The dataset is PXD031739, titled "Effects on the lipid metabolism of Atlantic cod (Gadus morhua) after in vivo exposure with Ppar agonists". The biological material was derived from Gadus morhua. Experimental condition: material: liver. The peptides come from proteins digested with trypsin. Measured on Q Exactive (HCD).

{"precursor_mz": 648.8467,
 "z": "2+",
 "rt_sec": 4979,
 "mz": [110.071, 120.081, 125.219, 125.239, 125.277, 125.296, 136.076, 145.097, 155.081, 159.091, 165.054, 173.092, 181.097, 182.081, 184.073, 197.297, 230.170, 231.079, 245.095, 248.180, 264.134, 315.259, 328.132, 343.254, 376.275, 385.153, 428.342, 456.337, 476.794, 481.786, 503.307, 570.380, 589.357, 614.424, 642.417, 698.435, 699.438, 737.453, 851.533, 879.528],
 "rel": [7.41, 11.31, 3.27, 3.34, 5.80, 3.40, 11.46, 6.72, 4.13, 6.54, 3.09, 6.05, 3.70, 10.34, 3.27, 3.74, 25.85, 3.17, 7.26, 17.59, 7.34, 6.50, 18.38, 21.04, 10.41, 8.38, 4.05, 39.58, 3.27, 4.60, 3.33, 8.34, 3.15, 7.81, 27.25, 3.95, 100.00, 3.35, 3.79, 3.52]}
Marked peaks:
136.08 → immonium Y
145.10 → internal TA-CO
155.08 → internal GP
159.09 → immonium W
173.09 → internal TA
182.08 → y1
230.17 → cleaved tag
245.10 → internal PM(ox)
315.26 → a1
343.25 → b1
428.34 → a2
456.34 → b2
614.42 → a3
642.42 → b3
699.44 → b4
879.53 → b6-CH4SO
Possible peptides:
  (tmt)-LLWGPM(ox)TAY	95%
PTMs: a TMT 6/10/11-plex tag on the N-terminus and oxidation on M6
Mass error: +0.1 ppm
Intensity explained: 66%
Bonds covered: 5 of 8
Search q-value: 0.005
Specificity: one end was not made by the enzyme